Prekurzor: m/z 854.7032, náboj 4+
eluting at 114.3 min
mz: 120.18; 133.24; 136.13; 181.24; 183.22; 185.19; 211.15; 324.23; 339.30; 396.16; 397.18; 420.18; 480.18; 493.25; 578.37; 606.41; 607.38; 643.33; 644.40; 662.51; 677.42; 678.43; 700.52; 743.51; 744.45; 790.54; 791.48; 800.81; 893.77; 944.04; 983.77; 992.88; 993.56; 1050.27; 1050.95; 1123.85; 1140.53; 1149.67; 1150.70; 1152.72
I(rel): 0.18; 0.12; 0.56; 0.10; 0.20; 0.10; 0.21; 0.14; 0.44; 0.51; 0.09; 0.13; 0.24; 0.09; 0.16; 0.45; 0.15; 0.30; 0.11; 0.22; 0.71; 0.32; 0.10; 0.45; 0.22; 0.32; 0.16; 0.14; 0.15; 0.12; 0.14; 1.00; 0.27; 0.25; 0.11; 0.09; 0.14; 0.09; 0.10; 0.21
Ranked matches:
1. [Delta:H(2)C(2)]-LAQGPIALYC[Carbamidomethyl]GFDPTADSLHLGHLVPLLC[Carbamidomethyl]LK (90%)
Mods: an acetaldehyde adduct on the N-terminus, carbamidomethylation on C10 and carbamidomethylation on C29
Error: +0.1 ppm
Backbone bonds with an ion: 15 of 30
Annotated peaks: 120.18 -> Imm-F, 136.13 -> Imm-Y, 183.22 -> a(2), 211.15 -> b(2), 339.30 -> b(3), 396.16 -> b(4), 397.18 -> b(4) 13C, 420.18 -> y(3), 493.25 -> b(5), 578.37 -> a(6), 606.41 -> b(6), 607.38 -> b(6) 13C, 677.42 -> b(7), 678.43 -> b(7) 13C, 700.52 -> y(12) 2+ or y(19) 3+, 743.51 -> y(6), 744.45 -> y(6) 13C, 790.54 -> b(8), 791.48 -> b(8) 13C, 893.77 -> y(16) 2+, 944.04 -> y(17) 2+, 983.77 -> y(18)-H2O 2+, 992.88 -> y(18) 2+, 1050.27 -> y(19) 2+, 1123.85 -> y(20) 2+, 1149.67 -> y(10)

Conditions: The sample was taken from Salmonella phage SPN3US. The sample: material: cells; medium: M9CA medium with glucose. The digest was prepared with trypsin. Acquisition instrument: Orbitrap Fusion Lumos. Low-resolution MS/MS; allow 0.5 m/z on fragment masses.